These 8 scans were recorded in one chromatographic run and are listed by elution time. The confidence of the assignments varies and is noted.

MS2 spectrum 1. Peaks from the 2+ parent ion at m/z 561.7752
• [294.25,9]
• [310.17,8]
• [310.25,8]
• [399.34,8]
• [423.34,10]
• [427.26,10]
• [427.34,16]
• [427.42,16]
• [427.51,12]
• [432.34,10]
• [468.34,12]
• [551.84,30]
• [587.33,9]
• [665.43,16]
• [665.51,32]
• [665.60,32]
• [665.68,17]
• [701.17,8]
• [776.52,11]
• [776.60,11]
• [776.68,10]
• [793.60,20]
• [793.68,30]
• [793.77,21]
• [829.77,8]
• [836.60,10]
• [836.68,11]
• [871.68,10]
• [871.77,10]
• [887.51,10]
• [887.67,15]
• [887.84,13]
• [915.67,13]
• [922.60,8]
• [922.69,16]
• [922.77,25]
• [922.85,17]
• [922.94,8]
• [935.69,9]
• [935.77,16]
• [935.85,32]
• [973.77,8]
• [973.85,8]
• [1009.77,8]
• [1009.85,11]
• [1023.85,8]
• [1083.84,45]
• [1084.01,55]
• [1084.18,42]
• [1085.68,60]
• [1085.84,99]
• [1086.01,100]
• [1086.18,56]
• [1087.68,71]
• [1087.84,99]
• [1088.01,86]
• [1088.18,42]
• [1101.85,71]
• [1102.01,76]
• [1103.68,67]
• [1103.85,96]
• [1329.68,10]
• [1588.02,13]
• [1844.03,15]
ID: LSEQGNAEFK
Match confidence: 0.75
Runners-up: none of these, 0.25
Identified fragments:
• [294.25,9] [y2]
• [310.17,8] [none]
• [310.25,8] [none]
• [399.34,8] [none]
• [423.34,10] [y3]
• [427.26,10] [none]
• [427.34,16] [none]
• [427.42,16] [none]
• [427.51,12] [none]
• [432.34,10] [none]
• [468.34,12] [none]
• [551.84,30] [none]
• [587.33,9] [none]
• [665.43,16] [none]
• [665.51,32] [none]
• [665.60,32] [y6]
• [665.68,17] [none]
• [701.17,8] [none]
• [776.52,11] [none]
• [776.60,11] [y7-NH3]
• [776.68,10] [none]
• [793.60,20] [none]
• [793.68,30] [y7]
• [793.77,21] [none]
• [829.77,8] [b8]
• [836.60,10] [none]
• [836.68,11] [none]
• [871.68,10] [none]
• [871.77,10] [none]
• [887.51,10] [none]
• [887.67,15] [none]
• [887.84,13] [none]
• [915.67,13] [none]
• [922.60,8] [none]
• [922.69,16] [none]
• [922.77,25] [y8]
• [922.85,17] [none]
• [922.94,8] [none]
• [935.69,9] [none]
• [935.77,16] [none]
• [935.85,32] [none]
• [973.77,8] [none]
• [973.85,8] [none]
• [1009.77,8] [none]
• [1009.85,11] [y9]
• [1023.85,8] [none]
• [1083.84,45] [none]
• [1084.01,55] [none]
• [1084.18,42] [none]
• [1085.68,60] [none]
• [1085.84,99] [none]
• [1086.01,100] [none]
• [1086.18,56] [none]
• [1087.68,71] [none]
• [1087.84,99] [none]
• [1088.01,86] [none]
• [1088.18,42] [none]
• [1101.85,71] [none]
• [1102.01,76] [none]
• [1103.68,67] [none]
• [1103.85,96] [none]
• [1329.68,10] [none]
• [1588.02,13] [none]
• [1844.03,15] [none]

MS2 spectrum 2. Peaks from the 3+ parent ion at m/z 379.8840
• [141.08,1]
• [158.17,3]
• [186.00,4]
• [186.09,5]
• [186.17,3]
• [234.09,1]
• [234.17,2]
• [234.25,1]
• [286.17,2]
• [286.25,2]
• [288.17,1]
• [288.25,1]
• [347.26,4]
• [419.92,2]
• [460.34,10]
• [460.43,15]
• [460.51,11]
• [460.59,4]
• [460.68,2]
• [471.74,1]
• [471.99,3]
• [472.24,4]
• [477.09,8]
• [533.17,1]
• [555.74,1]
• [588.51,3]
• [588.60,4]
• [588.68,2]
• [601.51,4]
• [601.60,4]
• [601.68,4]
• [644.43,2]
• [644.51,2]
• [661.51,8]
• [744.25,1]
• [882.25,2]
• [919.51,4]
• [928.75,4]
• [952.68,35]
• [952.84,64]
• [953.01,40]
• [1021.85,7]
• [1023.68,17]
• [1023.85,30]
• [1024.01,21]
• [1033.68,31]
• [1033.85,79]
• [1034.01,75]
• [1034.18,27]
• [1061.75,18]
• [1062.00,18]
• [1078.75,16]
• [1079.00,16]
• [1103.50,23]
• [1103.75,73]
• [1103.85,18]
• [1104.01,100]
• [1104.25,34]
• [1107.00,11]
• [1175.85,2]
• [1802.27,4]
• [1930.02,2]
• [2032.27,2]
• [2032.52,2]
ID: NANHIQIISK
Match confidence: 0.80
Runners-up: none of these, 0.20
Identified fragments:
• [141.08,1] [none]
• [158.17,3] [a2]
• [186.00,4] [none]
• [186.09,5] [b2]
• [186.17,3] [none]
• [234.09,1] [none]
• [234.17,2] [none]
• [234.25,1] [none]
• [286.17,2] [none]
• [286.25,2] [none]
• [288.17,1] [none]
• [288.25,1] [none]
• [347.26,4] [y3]
• [419.92,2] [none]
• [460.34,10] [none]
• [460.43,15] [y4]
• [460.51,11] [none]
• [460.59,4] [none]
• [460.68,2] [none]
• [471.74,1] [none]
• [471.99,3] [none]
• [472.24,4] [none]
• [477.09,8] [y8(2+)]
• [533.17,1] [none]
• [555.74,1] [none]
• [588.51,3] [none]
• [588.60,4] [y5]
• [588.68,2] [none]
• [601.51,4] [none]
• [601.60,4] [none]
• [601.68,4] [none]
• [644.43,2] [none]
• [644.51,2] [none]
• [661.51,8] [b6-NH3]
• [744.25,1] [none]
• [882.25,2] [none]
• [919.51,4] [none]
• [928.75,4] [none]
• [952.68,35] [none]
• [952.84,64] [y8]
• [953.01,40] [none]
• [1021.85,7] [none]
• [1023.68,17] [none]
• [1023.85,30] [y9]
• [1024.01,21] [none]
• [1033.68,31] [none]
• [1033.85,79] [none]
• [1034.01,75] [none]
• [1034.18,27] [none]
• [1061.75,18] [none]
• [1062.00,18] [none]
• [1078.75,16] [none]
• [1079.00,16] [none]
• [1103.50,23] [none]
• [1103.75,73] [none]
• [1103.85,18] [none]
• [1104.01,100] [none]
• [1104.25,34] [none]
• [1107.00,11] [none]
• [1175.85,2] [none]
• [1802.27,4] [none]
• [1930.02,2] [none]
• [2032.27,2] [none]
• [2032.52,2] [none]

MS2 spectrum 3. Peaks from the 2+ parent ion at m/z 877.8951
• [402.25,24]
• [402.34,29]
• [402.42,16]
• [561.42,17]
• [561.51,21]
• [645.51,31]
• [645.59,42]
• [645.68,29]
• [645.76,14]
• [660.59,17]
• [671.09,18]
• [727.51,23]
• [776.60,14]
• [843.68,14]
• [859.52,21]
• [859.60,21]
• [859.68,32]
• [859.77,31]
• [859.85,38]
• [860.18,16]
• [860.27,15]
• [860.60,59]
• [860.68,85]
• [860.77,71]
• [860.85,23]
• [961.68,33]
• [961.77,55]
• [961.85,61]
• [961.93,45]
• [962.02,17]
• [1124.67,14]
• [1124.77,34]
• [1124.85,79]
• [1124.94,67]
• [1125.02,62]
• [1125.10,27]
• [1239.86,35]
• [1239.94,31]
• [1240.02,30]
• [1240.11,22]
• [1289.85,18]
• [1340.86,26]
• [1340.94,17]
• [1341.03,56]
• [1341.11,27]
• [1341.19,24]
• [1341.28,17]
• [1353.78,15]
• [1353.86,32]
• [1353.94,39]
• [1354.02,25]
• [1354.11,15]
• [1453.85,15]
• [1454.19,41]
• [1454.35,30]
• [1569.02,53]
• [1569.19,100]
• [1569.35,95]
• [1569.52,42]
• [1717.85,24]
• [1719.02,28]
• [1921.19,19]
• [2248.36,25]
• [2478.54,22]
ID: ADDITDYSNDKDGVAR
Match confidence: 0.90
Cleavages seen: 8 of 15; Peptide ends: one end was not made by the enzyme
Identified fragments:
• [402.25,24] [none]
• [402.34,29] [y4]
• [402.42,16] [none]
• [561.42,17] [none]
• [561.51,21] [none]
• [645.51,31] [none]
• [645.59,42] [y6]
• [645.68,29] [none]
• [645.76,14] [none]
• [660.59,17] [none]
• [671.09,18] [y12(2+)]
• [727.51,23] [y13(2+)]
• [776.60,14] [b7-H2O]
• [843.68,14] [none]
• [859.52,21] [none]
• [859.60,21] [none]
• [859.68,32] [none]
• [859.77,31] [none]
• [859.85,38] [none]
• [860.18,16] [none]
• [860.27,15] [none]
• [860.60,59] [none]
• [860.68,85] [none]
• [860.77,71] [none]
• [860.85,23] [none]
• [961.68,33] [none]
• [961.77,55] [none]
• [961.85,61] [y9]
• [961.93,45] [none]
• [962.02,17] [none]
• [1124.67,14] [none]
• [1124.77,34] [none]
• [1124.85,79] [y10]
• [1124.94,67] [none]
• [1125.02,62] [none]
• [1125.10,27] [none]
• [1239.86,35] [y11]
• [1239.94,31] [none]
• [1240.02,30] [none]
• [1240.11,22] [none]
• [1289.85,18] [none]
• [1340.86,26] [none]
• [1340.94,17] [none]
• [1341.03,56] [y12]
• [1341.11,27] [none]
• [1341.19,24] [none]
• [1341.28,17] [none]
• [1353.78,15] [none]
• [1353.86,32] [none]
• [1353.94,39] [b12]
• [1354.02,25] [none]
• [1354.11,15] [none]
• [1453.85,15] [y13]
• [1454.19,41] [none]
• [1454.35,30] [none]
• [1569.02,53] [none]
• [1569.19,100] [y14]
• [1569.35,95] [none]
• [1569.52,42] [none]
• [1717.85,24] [none]
• [1719.02,28] [none]
• [1921.19,19] [none]
• [2248.36,25] [none]
• [2478.54,22] [none]

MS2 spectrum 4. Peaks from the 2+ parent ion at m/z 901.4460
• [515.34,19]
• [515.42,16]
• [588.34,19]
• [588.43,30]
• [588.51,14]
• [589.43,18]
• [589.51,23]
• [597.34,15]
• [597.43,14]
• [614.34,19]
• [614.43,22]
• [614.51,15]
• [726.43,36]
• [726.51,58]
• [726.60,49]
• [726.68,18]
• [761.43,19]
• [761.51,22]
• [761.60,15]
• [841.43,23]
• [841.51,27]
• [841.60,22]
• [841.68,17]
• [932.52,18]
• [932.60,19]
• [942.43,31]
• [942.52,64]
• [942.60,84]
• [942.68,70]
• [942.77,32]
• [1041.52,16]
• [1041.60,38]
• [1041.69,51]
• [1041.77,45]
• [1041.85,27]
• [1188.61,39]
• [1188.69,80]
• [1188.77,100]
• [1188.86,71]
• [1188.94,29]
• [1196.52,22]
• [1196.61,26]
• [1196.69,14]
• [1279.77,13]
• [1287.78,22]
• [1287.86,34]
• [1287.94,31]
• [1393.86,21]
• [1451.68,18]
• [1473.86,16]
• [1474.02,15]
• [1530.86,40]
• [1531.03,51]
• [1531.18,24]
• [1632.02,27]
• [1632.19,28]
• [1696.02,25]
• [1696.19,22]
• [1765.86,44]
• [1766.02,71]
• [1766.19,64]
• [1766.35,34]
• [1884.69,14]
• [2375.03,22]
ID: (cam)-LTGGEVFVTDHTNAQR
Match confidence: 0.35
Runners-up: none of these, 0.65
Identified fragments:
• [515.34,19] [b5]
• [515.42,16] [none]
• [588.34,19] [none]
• [588.43,30] [none]
• [588.51,14] [none]
• [589.43,18] [none]
• [589.51,23] [none]
• [597.34,15] [none]
• [597.43,14] [none]
• [614.34,19] [none]
• [614.43,22] [b6]
• [614.51,15] [none]
• [726.43,36] [none]
• [726.51,58] [y6]
• [726.60,49] [none]
• [726.68,18] [none]
• [761.43,19] [none]
• [761.51,22] [b7]
• [761.60,15] [none]
• [841.43,23] [none]
• [841.51,27] [y7]
• [841.60,22] [none]
• [841.68,17] [none]
• [932.52,18] [none]
• [932.60,19] [none]
• [942.43,31] [none]
• [942.52,64] [none]
• [942.60,84] [y8]
• [942.68,70] [none]
• [942.77,32] [none]
• [1041.52,16] [none]
• [1041.60,38] [none]
• [1041.69,51] [y9]
• [1041.77,45] [none]
• [1041.85,27] [none]
• [1188.61,39] [none]
• [1188.69,80] [none]
• [1188.77,100] [y10]
• [1188.86,71] [none]
• [1188.94,29] [none]
• [1196.52,22] [none]
• [1196.61,26] [none]
• [1196.69,14] [none]
• [1279.77,13] [none]
• [1287.78,22] [none]
• [1287.86,34] [y11]
• [1287.94,31] [none]
• [1393.86,21] [none]
• [1451.68,18] [none]
• [1473.86,16] [y13]
• [1474.02,15] [none]
• [1530.86,40] [none]
• [1531.03,51] [y14]
• [1531.18,24] [none]
• [1632.02,27] [none]
• [1632.19,28] [y15]
• [1696.02,25] [none]
• [1696.19,22] [none]
• [1765.86,44] [none]
• [1766.02,71] [none]
• [1766.19,64] [none]
• [1766.35,34] [none]
• [1884.69,14] [none]
• [2375.03,22] [none]

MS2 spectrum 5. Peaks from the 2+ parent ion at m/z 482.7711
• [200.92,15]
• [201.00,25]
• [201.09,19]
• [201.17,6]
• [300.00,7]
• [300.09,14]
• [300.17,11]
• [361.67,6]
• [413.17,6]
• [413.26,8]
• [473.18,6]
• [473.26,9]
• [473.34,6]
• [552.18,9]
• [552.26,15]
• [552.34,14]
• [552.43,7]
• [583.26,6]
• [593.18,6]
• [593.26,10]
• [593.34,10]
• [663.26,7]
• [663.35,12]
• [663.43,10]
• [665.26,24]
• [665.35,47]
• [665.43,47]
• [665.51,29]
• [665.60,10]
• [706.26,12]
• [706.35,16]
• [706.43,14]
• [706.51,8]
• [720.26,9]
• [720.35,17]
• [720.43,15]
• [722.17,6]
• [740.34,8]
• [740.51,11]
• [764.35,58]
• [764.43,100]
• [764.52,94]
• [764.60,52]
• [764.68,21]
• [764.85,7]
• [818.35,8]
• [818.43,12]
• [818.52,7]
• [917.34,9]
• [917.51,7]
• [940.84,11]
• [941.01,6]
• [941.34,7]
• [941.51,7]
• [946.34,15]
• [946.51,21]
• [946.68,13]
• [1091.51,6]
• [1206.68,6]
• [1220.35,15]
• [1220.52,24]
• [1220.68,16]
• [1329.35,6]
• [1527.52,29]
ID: AEVLEYIK
Match confidence: 0.95
Cleavages seen: 4 of 7; Peptide ends: one end was not made by the enzyme
Identified fragments:
• [200.92,15] [none]
• [201.00,25] [b2]
• [201.09,19] [none]
• [201.17,6] [none]
• [300.00,7] [none]
• [300.09,14] [b3]
• [300.17,11] [none]
• [361.67,6] [none]
• [413.17,6] [none]
• [413.26,8] [b4]
• [473.18,6] [none]
• [473.26,9] [none]
• [473.34,6] [none]
• [552.18,9] [none]
• [552.26,15] [y4]
• [552.34,14] [none]
• [552.43,7] [none]
• [583.26,6] [none]
• [593.18,6] [none]
• [593.26,10] [none]
• [593.34,10] [none]
• [663.26,7] [none]
• [663.35,12] [none]
• [663.43,10] [none]
• [665.26,24] [none]
• [665.35,47] [y5]
• [665.43,47] [none]
• [665.51,29] [none]
• [665.60,10] [none]
• [706.26,12] [none]
• [706.35,16] [none]
• [706.43,14] [none]
• [706.51,8] [none]
• [720.26,9] [none]
• [720.35,17] [none]
• [720.43,15] [none]
• [722.17,6] [none]
• [740.34,8] [none]
• [740.51,11] [none]
• [764.35,58] [none]
• [764.43,100] [y6]
• [764.52,94] [none]
• [764.60,52] [none]
• [764.68,21] [none]
• [764.85,7] [none]
• [818.35,8] [none]
• [818.43,12] [b7]
• [818.52,7] [none]
• [917.34,9] [none]
• [917.51,7] [none]
• [940.84,11] [none]
• [941.01,6] [none]
• [941.34,7] [none]
• [941.51,7] [none]
• [946.34,15] [none]
• [946.51,21] [none]
• [946.68,13] [none]
• [1091.51,6] [none]
• [1206.68,6] [none]
• [1220.35,15] [none]
• [1220.52,24] [none]
• [1220.68,16] [none]
• [1329.35,6] [none]
• [1527.52,29] [none]

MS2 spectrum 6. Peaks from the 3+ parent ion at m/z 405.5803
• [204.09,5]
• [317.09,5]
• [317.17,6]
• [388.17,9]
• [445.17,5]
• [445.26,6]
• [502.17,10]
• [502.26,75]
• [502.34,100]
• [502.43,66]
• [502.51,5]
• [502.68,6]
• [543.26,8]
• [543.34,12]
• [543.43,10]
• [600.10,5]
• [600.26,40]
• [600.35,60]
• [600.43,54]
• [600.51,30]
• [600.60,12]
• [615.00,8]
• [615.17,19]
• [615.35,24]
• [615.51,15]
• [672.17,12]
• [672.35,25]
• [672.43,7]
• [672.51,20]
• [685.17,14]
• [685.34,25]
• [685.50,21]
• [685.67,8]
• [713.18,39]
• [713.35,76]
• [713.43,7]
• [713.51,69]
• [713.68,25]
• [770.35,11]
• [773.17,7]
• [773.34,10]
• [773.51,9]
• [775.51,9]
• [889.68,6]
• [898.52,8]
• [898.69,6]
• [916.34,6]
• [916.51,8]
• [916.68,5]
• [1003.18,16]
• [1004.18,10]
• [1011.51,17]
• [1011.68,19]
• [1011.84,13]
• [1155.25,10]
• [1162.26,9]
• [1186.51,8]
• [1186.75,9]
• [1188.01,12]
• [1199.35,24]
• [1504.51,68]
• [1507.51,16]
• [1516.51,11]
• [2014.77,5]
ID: (cam)-KLPFGIGQIGK
Match confidence: 0.20
Runners-up: K(cam)LPFGIGQIGK, 0.10; none of these, 0.70
The fragments leave the site open.
Identified fragments for the first candidate:
• [204.09,5] [y2]
• [317.09,5] [none]
• [317.17,6] [y3]
• [388.17,9] [none]
• [445.17,5] [none]
• [445.26,6] [y4]
• [502.17,10] [none]
• [502.26,75] [none]
• [502.34,100] [y5]
• [502.43,66] [none]
• [502.51,5] [none]
• [502.68,6] [none]
• [543.26,8] [none]
• [543.34,12] [b4]
• [543.43,10] [none]
• [600.10,5] [none]
• [600.26,40] [none]
• [600.35,60] [b5]
• [600.43,54] [none]
• [600.51,30] [none]
• [600.60,12] [none]
• [615.00,8] [none]
• [615.17,19] [none]
• [615.35,24] [y6]
• [615.51,15] [none]
• [672.17,12] [none]
• [672.35,25] [y7]
• [672.43,7] [none]
• [672.51,20] [none]
• [685.17,14] [none]
• [685.34,25] [none]
• [685.50,21] [none]
• [685.67,8] [none]
• [713.18,39] [none]
• [713.35,76] [b6]
• [713.43,7] [none]
• [713.51,69] [none]
• [713.68,25] [none]
• [770.35,11] [b7]
• [773.17,7] [none]
• [773.34,10] [none]
• [773.51,9] [none]
• [775.51,9] [none]
• [889.68,6] [none]
• [898.52,8] [b8]
• [898.69,6] [none]
• [916.34,6] [none]
• [916.51,8] [y9]
• [916.68,5] [none]
• [1003.18,16] [none]
• [1004.18,10] [none]
• [1011.51,17] [none]
• [1011.68,19] [b9]
• [1011.84,13] [none]
• [1155.25,10] [none]
• [1162.26,9] [none]
• [1186.51,8] [none]
• [1186.75,9] [none]
• [1188.01,12] [none]
• [1199.35,24] [none]
• [1504.51,68] [none]
• [1507.51,16] [none]
• [1516.51,11] [none]
• [2014.77,5] [none]

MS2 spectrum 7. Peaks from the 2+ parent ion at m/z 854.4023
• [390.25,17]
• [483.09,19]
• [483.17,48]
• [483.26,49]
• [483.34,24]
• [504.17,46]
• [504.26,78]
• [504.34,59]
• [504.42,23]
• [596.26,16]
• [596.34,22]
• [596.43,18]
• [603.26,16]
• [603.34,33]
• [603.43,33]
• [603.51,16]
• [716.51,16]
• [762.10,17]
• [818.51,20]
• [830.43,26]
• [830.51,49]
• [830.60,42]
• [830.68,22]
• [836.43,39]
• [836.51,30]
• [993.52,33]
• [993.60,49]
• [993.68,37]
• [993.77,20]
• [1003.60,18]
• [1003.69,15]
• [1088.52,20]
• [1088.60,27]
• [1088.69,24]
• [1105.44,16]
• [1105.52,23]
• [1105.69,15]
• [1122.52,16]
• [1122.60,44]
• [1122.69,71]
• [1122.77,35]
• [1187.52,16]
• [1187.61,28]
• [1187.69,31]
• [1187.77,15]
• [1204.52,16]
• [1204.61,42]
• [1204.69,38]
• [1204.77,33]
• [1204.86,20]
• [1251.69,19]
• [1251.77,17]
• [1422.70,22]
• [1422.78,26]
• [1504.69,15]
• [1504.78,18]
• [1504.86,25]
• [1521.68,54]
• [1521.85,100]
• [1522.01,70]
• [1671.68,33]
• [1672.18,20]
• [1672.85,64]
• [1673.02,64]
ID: GEVGNEEYNLVNWGK
Match confidence: 0.90
Cleavages seen: 11 of 14; Peptide ends: one end was not made by the enzyme
Identified fragments:
• [390.25,17] [y3]
• [483.09,19] [none]
• [483.17,48] [none]
• [483.26,49] [none]
• [483.34,24] [none]
• [504.17,46] [none]
• [504.26,78] [y4]
• [504.34,59] [none]
• [504.42,23] [none]
• [596.26,16] [none]
• [596.34,22] [none]
• [596.43,18] [none]
• [603.26,16] [none]
• [603.34,33] [none]
• [603.43,33] [y5]
• [603.51,16] [none]
• [716.51,16] [y6]
• [762.10,17] [none]
• [818.51,20] [none]
• [830.43,26] [none]
• [830.51,49] [y7]
• [830.60,42] [none]
• [830.68,22] [none]
• [836.43,39] [none]
• [836.51,30] [none]
• [993.52,33] [none]
• [993.60,49] [y8]
• [993.68,37] [none]
• [993.77,20] [none]
• [1003.60,18] [none]
• [1003.69,15] [none]
• [1088.52,20] [none]
• [1088.60,27] [b10-NH3]
• [1088.69,24] [none]
• [1105.44,16] [none]
• [1105.52,23] [b10]
• [1105.69,15] [none]
• [1122.52,16] [none]
• [1122.60,44] [none]
• [1122.69,71] [y9]
• [1122.77,35] [none]
• [1187.52,16] [none]
• [1187.61,28] [b11-NH3]
• [1187.69,31] [none]
• [1187.77,15] [none]
• [1204.52,16] [none]
• [1204.61,42] [b11]
• [1204.69,38] [none]
• [1204.77,33] [none]
• [1204.86,20] [none]
• [1251.69,19] [y10]
• [1251.77,17] [none]
• [1422.70,22] [none]
• [1422.78,26] [y12]
• [1504.69,15] [none]
• [1504.78,18] [b13]
• [1504.86,25] [none]
• [1521.68,54] [none]
• [1521.85,100] [y13]
• [1522.01,70] [none]
• [1671.68,33] [none]
• [1672.18,20] [none]
• [1672.85,64] [none]
• [1673.02,64] [none]

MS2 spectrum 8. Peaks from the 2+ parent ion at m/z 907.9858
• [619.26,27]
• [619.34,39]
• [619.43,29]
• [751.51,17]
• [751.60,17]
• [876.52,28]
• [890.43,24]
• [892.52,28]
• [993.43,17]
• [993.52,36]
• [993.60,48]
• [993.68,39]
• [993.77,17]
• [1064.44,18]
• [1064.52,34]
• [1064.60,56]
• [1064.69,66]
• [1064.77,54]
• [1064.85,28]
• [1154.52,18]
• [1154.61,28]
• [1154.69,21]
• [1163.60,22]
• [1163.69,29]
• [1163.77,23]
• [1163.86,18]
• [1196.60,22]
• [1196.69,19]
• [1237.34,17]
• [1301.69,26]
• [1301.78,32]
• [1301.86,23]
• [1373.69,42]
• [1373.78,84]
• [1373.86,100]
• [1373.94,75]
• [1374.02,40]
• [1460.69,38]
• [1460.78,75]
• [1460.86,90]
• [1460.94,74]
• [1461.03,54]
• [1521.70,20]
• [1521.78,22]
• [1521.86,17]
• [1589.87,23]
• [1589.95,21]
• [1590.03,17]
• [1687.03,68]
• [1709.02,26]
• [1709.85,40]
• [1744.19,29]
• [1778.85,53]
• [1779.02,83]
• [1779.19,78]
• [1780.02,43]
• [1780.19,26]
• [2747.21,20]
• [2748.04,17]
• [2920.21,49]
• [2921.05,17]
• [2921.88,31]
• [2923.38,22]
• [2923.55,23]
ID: KPESPIVATGIEFEAAR
Match confidence: 0.90
Cleavages seen: 8 of 16; Peptide ends: one end was not made by the enzyme
Identified fragments:
• [619.26,27] [none]
• [619.34,39] [none]
• [619.43,29] [none]
• [751.51,17] [b7]
• [751.60,17] [none]
• [876.52,28] [none]
• [890.43,24] [none]
• [892.52,28] [y8]
• [993.43,17] [none]
• [993.52,36] [none]
• [993.60,48] [y9]
• [993.68,39] [none]
• [993.77,17] [none]
• [1064.44,18] [none]
• [1064.52,34] [none]
• [1064.60,56] [none]
• [1064.69,66] [y10]
• [1064.77,54] [none]
• [1064.85,28] [none]
• [1154.52,18] [none]
• [1154.61,28] [none]
• [1154.69,21] [none]
• [1163.60,22] [none]
• [1163.69,29] [y11]
• [1163.77,23] [none]
• [1163.86,18] [none]
• [1196.60,22] [none]
• [1196.69,19] [none]
• [1237.34,17] [none]
• [1301.69,26] [none]
• [1301.78,32] [none]
• [1301.86,23] [none]
• [1373.69,42] [none]
• [1373.78,84] [none]
• [1373.86,100] [y13]
• [1373.94,75] [none]
• [1374.02,40] [none]
• [1460.69,38] [none]
• [1460.78,75] [none]
• [1460.86,90] [y14]
• [1460.94,74] [none]
• [1461.03,54] [none]
• [1521.70,20] [none]
• [1521.78,22] [none]
• [1521.86,17] [none]
• [1589.87,23] [y15]
• [1589.95,21] [none]
• [1590.03,17] [none]
• [1687.03,68] [y16]
• [1709.02,26] [none]
• [1709.85,40] [none]
• [1744.19,29] [none]
• [1778.85,53] [none]
• [1779.02,83] [none]
• [1779.19,78] [none]
• [1780.02,43] [none]
• [1780.19,26] [none]
• [2747.21,20] [none]
• [2748.04,17] [none]
• [2920.21,49] [none]
• [2921.05,17] [none]
• [2921.88,31] [none]
• [2923.38,22] [none]
• [2923.55,23] [none]

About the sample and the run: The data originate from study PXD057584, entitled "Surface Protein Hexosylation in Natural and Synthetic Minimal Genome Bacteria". Species listed for the study: Mycoplasmoides genitalium G37 and Mycoplasma mycoides subsp. capri str. GM12. Sample conditions: strain: JCVI-Syn3A; material: membrane-enriched cell fraction; genotype: synthetic minimal genome; medium: SP4 medium with 3 mg/mL maltose; time: stationary phase; extract: trypsin/Lys-C digest, C18 cleanup. The sample was digested using trypsin. Mass spectrometer used: LTQ Orbitrap Velos Pro. The fragment scans are low resolution (about ±0.5 m/z).